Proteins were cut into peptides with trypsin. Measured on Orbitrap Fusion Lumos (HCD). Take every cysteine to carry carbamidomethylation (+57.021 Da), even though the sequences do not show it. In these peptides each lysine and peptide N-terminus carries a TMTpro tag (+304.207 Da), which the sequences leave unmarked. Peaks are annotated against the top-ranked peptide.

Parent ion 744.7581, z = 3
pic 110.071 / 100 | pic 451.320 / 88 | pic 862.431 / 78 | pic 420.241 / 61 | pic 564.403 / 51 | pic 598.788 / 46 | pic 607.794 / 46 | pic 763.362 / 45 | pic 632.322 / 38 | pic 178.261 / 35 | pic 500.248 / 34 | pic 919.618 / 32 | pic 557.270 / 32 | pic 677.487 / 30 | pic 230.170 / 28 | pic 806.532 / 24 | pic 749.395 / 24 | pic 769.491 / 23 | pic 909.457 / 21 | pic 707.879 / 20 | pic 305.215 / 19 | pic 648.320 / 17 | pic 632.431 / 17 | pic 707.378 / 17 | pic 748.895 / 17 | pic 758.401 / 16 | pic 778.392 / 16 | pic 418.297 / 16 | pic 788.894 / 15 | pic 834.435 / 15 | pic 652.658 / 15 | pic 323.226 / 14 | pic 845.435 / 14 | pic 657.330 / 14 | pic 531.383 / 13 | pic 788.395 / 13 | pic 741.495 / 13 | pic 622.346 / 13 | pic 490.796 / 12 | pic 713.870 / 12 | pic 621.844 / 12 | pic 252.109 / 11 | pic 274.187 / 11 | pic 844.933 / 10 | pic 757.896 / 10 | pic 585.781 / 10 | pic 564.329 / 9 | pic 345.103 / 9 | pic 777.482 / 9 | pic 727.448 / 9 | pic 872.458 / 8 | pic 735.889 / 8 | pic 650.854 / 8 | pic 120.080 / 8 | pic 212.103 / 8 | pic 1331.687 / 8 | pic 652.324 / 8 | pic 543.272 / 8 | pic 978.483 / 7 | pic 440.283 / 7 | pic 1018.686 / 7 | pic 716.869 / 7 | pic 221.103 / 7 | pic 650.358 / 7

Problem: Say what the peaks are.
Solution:
y1 451.320
y2 564.403
y3 677.487
y4 806.532
y5 919.618
y6 1018.686
b1 420.241
b3 632.322
b4 763.362
b5 862.431
b6 2+ 500.248
b7 2+ 557.270
b8 2+ 607.794
b9 2+ 657.330
b10 2+ 713.870
b11 2+ 778.392
b8-H2O 2+ 598.788
b9-H2O 2+ 648.320
a5 834.435
int HN 252.109
imm(H) 110.071
tag ion 305.215

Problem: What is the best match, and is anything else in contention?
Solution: DPDMVHNTVLELIK
Probability: 99%

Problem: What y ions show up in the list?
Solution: y1, y2, y3, y4, y5 and y6.

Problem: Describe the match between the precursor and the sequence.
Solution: The deviation from the calculated m/z of 744.7566 is +2.0 ppm.

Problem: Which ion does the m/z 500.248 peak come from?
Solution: For m/z 500.248, the assignment is b6 2+: the first 6 residues (DPDMVH), charge 2+.